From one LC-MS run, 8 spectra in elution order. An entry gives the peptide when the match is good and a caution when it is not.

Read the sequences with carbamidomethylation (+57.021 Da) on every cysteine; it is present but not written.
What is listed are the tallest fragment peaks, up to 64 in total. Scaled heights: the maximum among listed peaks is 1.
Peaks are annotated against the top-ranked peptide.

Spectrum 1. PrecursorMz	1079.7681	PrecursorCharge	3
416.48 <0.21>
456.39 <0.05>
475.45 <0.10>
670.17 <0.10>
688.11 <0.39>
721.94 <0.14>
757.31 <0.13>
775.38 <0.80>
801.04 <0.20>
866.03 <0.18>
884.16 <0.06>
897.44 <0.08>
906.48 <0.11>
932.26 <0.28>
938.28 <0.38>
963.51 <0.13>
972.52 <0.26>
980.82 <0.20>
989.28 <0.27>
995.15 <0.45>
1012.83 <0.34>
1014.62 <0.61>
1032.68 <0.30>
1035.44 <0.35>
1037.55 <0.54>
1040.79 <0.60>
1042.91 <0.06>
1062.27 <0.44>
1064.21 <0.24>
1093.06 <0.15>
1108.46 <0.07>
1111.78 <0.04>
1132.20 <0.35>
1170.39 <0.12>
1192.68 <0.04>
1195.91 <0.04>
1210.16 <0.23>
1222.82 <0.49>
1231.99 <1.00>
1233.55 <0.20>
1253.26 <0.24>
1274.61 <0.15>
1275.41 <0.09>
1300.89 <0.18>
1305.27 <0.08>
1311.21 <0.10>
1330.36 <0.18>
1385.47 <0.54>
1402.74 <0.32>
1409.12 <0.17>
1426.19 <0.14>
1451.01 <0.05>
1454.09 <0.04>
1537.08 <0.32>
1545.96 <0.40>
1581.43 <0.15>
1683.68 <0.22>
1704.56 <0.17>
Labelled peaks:
ion	m/z
y7	688.11
y8	775.38
y9	938.28
y10	1037.55
y11	1108.46
y17²⁺	906.48
y19²⁺	1014.62
b7	866.03
b8	995.15
b10	1210.16
b11	1311.21
b12	1426.19
b21²⁺	1231.99
b25²⁺	1402.74
b28²⁺	1545.96
y7-H2O	670.17
y8-H2O	757.31
b15-H2O²⁺	884.16
b17-H2O²⁺	1012.83
b21-H2O²⁺	1222.82
b26-H2O²⁺	1451.01
b28-H2O²⁺	1537.08
First choice: NNPES[+79.9663]DEETNTDEETEQSAVYSPSANTAK [80%] or NNPESDEET[+79.9663]NTDEETEQSAVYSPSANTAK [5%] or something else [15%]
Positional isomers that this scan does not fully resolve.
Neutral mass: 3236.282 Da

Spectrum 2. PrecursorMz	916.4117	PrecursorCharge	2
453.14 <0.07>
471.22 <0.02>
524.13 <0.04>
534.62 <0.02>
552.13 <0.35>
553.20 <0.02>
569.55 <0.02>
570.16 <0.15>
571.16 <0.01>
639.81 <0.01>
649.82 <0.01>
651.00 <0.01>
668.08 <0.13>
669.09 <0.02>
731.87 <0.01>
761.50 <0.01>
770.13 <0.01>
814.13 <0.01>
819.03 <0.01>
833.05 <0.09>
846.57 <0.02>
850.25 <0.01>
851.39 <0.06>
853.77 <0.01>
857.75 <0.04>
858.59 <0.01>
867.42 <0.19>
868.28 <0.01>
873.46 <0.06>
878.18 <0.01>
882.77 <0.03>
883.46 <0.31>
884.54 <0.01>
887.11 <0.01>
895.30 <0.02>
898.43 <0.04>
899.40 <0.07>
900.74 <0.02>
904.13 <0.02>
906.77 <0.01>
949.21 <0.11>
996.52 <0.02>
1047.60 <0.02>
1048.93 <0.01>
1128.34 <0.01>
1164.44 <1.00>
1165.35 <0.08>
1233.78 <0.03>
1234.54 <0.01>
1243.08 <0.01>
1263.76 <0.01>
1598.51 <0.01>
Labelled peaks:
ion	m/z
y8	883.46
y9	996.52
y10²⁺	534.62
y11	1164.44
y16²⁺	833.05
b6	668.08
b9	949.21
b5-H3PO4	471.22
b5-NH3	552.13
b6-H3PO4	570.16
b9-H3PO4	851.39
prec-H3PO4²⁺	867.42
b5-NH3 isotope	553.20
b6-H3PO4 isotope	571.16
b6 isotope	669.09
y8 isotope	884.54
y11 isotope	1165.35
First choice: S[+79.9663]SDQAVPAIPTSNSYSK [80%] or SS[+79.9663]DQAVPAIPTSNSYSK [15%]
Positional isomers that this scan does not fully resolve.
Neutral mass: 1830.809 Da

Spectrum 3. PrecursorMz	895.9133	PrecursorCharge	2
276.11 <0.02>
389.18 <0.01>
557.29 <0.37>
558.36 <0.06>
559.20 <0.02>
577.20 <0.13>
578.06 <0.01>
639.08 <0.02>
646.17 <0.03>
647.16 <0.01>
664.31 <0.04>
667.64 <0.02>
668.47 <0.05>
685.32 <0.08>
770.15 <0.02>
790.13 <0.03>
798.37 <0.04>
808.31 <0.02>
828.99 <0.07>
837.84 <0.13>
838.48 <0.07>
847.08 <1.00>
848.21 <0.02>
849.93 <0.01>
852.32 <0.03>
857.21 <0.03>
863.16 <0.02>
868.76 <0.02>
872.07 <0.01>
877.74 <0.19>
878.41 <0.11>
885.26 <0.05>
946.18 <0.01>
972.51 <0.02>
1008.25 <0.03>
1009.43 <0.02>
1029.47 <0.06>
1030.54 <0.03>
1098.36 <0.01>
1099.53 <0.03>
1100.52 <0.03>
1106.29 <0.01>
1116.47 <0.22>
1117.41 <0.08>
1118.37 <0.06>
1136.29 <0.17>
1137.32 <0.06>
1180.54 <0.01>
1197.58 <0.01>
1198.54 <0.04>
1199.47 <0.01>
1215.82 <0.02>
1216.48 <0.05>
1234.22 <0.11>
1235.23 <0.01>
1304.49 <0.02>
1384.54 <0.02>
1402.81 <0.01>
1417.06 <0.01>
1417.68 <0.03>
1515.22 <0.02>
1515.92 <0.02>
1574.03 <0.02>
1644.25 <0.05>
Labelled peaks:
ion	m/z
y2	276.11
y3	389.18
y5	557.29
y6	685.32
y7	798.37
y9	972.51
y10	1029.47
y11	1116.47
b12	1234.22
y11-NH3	1099.53
y12-H2O	1197.58
y12-NH3	1198.54
b6-H3PO4	577.20
b7-H3PO4	664.31
b9-H3PO4	808.31
b11-H3PO4	1008.25
b12-H3PO4	1136.29
b12-H2O	1216.48
b14-H3PO4	1304.49
b15-H3PO4	1417.68
prec-H3PO4²⁺	847.08
y5 isotope	558.36
b6-H3PO4 isotope	578.06
b11-H3PO4 isotope	1009.43
y10 isotope	1030.54
y11 isotope	1117.41
b12-H3PO4 isotope	1137.32
y12-NH3 isotope	1199.47
b12 isotope	1235.23
First choice: FS[+79.9663]SSSVSGSSLQPALEK [50%] or FSS[+79.9663]SSVSGSSLQPALEK [35%] or FSSS[+79.9663]SVSGSSLQPALEK [10%] or FSSSS[+79.9663]VSGSSLQPALEK [5%]
Positional isomers that this scan does not fully resolve.
Neutral mass: 1789.812 Da

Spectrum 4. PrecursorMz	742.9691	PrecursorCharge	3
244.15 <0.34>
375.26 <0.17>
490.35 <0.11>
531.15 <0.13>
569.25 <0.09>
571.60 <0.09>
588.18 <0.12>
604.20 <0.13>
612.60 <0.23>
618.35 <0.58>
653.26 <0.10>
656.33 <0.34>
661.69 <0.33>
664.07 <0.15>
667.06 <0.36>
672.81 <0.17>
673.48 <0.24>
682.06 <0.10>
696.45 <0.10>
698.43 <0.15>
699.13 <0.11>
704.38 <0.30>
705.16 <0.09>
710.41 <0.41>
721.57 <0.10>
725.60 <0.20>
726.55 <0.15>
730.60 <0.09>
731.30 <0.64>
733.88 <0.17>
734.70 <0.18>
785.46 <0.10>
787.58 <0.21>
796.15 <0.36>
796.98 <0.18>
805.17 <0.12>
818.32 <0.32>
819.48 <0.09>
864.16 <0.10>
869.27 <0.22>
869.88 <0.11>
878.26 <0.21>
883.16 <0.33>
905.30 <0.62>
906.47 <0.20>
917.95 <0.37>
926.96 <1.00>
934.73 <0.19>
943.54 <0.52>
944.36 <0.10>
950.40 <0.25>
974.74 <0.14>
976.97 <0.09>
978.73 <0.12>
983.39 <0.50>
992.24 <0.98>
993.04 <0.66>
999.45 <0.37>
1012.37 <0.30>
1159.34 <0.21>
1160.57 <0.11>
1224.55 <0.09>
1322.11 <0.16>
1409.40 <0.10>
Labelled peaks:
ion	m/z
y2	244.15
y3	375.26
y4	490.35
y5	618.35
y6	731.30
y7	818.32
y8	905.30
y11²⁺	672.81
b6	667.06
b8	883.16
b10	1159.34
b11²⁺	661.69
b12	1409.40
b14²⁺	805.17
b15²⁺	869.27
b16²⁺	926.96
b17²⁺	992.24
b6-H3PO4	569.25
b10-H3PO4²⁺	531.15
b11-H3PO4²⁺	612.60
b12-H2O²⁺	696.45
b14-H2O²⁺	796.15
b16-H3PO4²⁺	878.26
b16-H2O²⁺	917.95
b17-H3PO4²⁺	943.54
b17-H2O²⁺	983.39
b12-H3PO4²⁺ or b7-H3PO4	656.33
prec-H3PO4³⁺	710.41
y7 isotope	819.48
y8 isotope	906.47
First choice: SVAS[+79.9663]NQSEM[+15.9949]EYSSLQDMPK [50%] or S[+79.9663]VASNQSEM[+15.9949]EYSSLQDMPK [40%] or SVASNQS[+79.9663]EM[+15.9949]EYSSLQDMPK [5%]
Positional isomers that this scan does not fully resolve.
Neutral mass: 2225.885 Da

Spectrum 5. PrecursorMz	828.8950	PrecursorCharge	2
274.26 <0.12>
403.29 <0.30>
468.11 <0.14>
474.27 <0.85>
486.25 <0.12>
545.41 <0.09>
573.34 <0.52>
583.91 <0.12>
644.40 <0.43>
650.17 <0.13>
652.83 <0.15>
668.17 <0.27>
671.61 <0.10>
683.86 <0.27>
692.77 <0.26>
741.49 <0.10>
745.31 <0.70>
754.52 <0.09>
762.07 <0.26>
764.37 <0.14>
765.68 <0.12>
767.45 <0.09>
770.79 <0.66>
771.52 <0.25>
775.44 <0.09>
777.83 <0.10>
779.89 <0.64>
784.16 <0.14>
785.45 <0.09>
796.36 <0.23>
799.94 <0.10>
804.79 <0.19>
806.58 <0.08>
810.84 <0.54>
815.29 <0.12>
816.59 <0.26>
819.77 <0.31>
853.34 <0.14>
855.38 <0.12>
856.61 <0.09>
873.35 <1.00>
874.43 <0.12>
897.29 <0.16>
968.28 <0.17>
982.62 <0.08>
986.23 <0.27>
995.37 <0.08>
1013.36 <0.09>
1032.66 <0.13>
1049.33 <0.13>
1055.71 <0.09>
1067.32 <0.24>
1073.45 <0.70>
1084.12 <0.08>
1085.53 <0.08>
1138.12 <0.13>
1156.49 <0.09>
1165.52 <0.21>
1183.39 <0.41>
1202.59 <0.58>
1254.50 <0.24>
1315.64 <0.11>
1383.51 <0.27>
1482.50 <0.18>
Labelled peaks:
ion	m/z
y2	274.26
y3	403.29
y4	474.27
y5	573.34
y6	644.40
y7	745.31
y8	873.35
y10	1073.45
y11	1202.59
y12	1315.64
y14²⁺	785.45
b5	583.91
b7	784.16
b9	1013.36
b11	1183.39
b12	1254.50
b13	1383.51
b14	1482.50
y8-H2O	855.38
b5-H3PO4	486.25
b9-H2O	995.37
b10-NH3	1067.32
b11-H3PO4	1085.53
b11-H2O	1165.52
b12-H3PO4	1156.49
b10-H3PO4 or y9	986.23
prec-H3PO4²⁺	779.89
prec-H2O²⁺	819.77
y8 isotope	874.43
First choice: SS[+79.9663]SLESLQTAVAEVR [55%] or SSS[+79.9663]LESLQTAVAEVR [30%] or S[+79.9663]SSLESLQTAVAEVR [10%]
Positional isomers that this scan does not fully resolve.
Neutral mass: 1655.775 Da

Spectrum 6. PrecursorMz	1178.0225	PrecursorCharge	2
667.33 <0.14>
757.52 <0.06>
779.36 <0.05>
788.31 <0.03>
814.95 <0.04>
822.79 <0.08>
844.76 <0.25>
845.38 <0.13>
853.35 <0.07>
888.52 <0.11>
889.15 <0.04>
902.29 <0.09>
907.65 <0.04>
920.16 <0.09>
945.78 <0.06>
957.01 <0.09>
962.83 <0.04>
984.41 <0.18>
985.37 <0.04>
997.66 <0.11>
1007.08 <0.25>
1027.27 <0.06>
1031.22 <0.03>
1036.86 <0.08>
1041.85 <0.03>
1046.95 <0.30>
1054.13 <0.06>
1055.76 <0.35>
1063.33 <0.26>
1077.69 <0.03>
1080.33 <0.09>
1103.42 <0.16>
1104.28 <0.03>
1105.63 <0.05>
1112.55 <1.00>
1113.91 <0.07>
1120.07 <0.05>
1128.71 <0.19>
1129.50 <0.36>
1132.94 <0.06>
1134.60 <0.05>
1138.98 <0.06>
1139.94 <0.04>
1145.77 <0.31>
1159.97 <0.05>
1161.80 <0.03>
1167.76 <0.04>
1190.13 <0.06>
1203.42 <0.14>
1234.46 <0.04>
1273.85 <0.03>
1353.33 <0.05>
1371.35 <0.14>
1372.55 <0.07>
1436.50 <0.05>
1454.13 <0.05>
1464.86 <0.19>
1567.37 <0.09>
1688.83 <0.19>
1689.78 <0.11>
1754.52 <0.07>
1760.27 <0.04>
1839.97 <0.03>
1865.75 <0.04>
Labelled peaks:
ion	m/z
y7	788.31
y9	984.41
y16	1688.83
y16²⁺	844.76
y17²⁺	888.52
b6	667.33
b8	920.16
b11	1203.42
b13	1371.35
b15	1567.37
b21²⁺	1112.55
y11-H2O	1134.60
b8-H2O	902.29
b13-H2O	1353.33
b18-NH3	1865.75
b20-H3PO4²⁺	1007.08
b21-H3PO4²⁺	1063.33
y10 or b20²⁺	1055.76
prec-H3PO4²⁺	1129.50
y9 isotope	985.37
y16 isotope	1689.78
First choice: [-17.0265]-QGS[+79.9663]EDSPRGPEPAPVGEEEVLL [60%] or [-17.0265]-QGSEDS[+79.9663]PRGPEPAPVGEEEVLL [40%]
Positional isomers that this scan does not fully resolve.
Neutral mass: 2354.030 Da

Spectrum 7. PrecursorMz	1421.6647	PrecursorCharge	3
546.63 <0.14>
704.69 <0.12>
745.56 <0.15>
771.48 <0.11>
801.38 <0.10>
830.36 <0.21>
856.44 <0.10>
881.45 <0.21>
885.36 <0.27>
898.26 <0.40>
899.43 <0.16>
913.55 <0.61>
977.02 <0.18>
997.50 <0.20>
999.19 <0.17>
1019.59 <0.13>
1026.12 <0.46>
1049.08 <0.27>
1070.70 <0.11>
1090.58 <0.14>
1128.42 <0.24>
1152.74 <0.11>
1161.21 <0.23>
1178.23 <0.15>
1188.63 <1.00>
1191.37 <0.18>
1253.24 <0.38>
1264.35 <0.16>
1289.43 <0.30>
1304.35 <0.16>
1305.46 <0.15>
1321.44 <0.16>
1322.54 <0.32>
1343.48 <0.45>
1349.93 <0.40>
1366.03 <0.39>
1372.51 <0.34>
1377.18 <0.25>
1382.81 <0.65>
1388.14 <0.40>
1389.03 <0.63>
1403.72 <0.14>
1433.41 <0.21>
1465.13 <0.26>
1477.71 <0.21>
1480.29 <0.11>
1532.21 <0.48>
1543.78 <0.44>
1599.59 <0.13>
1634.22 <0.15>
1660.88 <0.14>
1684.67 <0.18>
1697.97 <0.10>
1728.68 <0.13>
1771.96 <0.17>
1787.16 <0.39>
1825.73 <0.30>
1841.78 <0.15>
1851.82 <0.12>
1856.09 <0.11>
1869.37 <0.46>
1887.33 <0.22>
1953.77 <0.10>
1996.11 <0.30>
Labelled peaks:
ion	m/z
y8	801.38
y9	898.26
y11	1178.23
y16	1728.68
y17	1825.73
y17²⁺	913.55
y19²⁺	997.50
y20²⁺	1026.12
y21²⁺	1090.58
y23²⁺	1188.63
y24²⁺	1253.24
y26²⁺	1382.81
b10	1128.42
b25²⁺	1366.03
y12-NH3	1289.43
y13-H3PO4	1321.44
y20-H3PO4²⁺	977.02
b30-H3PO4²⁺	1634.22
b38-H3PO4²⁺	1996.11
b29²⁺ or a14	1599.59
y35-H3PO4²⁺ or y34²⁺	1856.09
prec-H3PO4³⁺	1389.03
y9 isotope	899.43
First choice: EASS[+79.9663]PPTHIQLQEEMEPVEGPAPPVLIQLS[+79.9663]PPNTDAGAR [65%] or EAS[+79.9663]SPPTHIQLQEEMEPVEGPAPPVLIQLS[+79.9663]PPNTDAGAR [15%] or EASSPPT[+79.9663]HIQLQEEMEPVEGPAPPVLIQLS[+79.9663]PPNTDAGAR [5%]
Positional isomers that this scan does not fully resolve.
Neutral mass: 4261.972 Da

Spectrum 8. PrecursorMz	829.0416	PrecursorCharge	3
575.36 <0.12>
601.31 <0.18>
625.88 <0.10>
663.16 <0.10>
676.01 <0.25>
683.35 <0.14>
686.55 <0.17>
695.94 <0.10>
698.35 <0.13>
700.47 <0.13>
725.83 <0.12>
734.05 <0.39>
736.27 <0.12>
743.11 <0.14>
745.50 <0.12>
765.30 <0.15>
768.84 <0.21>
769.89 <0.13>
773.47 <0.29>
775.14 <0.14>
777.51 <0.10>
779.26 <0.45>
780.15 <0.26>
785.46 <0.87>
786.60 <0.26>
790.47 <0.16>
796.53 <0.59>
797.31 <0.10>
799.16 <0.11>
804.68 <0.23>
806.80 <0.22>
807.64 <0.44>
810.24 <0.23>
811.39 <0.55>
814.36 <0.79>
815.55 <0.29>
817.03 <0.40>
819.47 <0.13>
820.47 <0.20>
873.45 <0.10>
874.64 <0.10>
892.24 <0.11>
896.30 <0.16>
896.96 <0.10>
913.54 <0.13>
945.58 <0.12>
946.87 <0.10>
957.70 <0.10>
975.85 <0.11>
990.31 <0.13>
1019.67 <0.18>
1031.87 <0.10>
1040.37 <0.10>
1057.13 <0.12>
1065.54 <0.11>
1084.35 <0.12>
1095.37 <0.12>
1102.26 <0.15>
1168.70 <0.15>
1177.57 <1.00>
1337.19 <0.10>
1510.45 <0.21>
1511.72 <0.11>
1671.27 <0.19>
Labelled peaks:
ion	m/z
y7	814.36
y8	913.54
y14²⁺	817.03
b21²⁺	1177.57
b7-H3PO4	683.35
b11-H2O²⁺	575.36
b21-H2O²⁺	1168.70
prec-H3PO4³⁺	796.53
y7 isotope	815.55
First choice: [-17.0265]-QNS[+79.9663]ATESADSIEIYVPEAQTRL [45%] or [-17.0265]-QNSAT[+79.9663]ESADSIEIYVPEAQTRL [20%] or [-17.0265]-QNSATESADSIEIY[+79.9663]VPEAQTRL [10%] or [-17.0265]-QNSATES[+79.9663]ADSIEIYVPEAQTRL [10%] or something else [15%]
Positional isomers that this scan does not fully resolve.
Neutral mass: 2484.103 Da

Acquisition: Sample organism: Mus musculus. The sample: run type: fraction series; material: testis; extract: phosphopeptides, SCX-IMAC enrichment; fraction: 3. Proteins were subjected to digestion with trypsin. The fragmentation method was CID, and the measurements were made on LTQ Orbitrap. Fragment masses are of low resolution, good to about 0.5 m/z.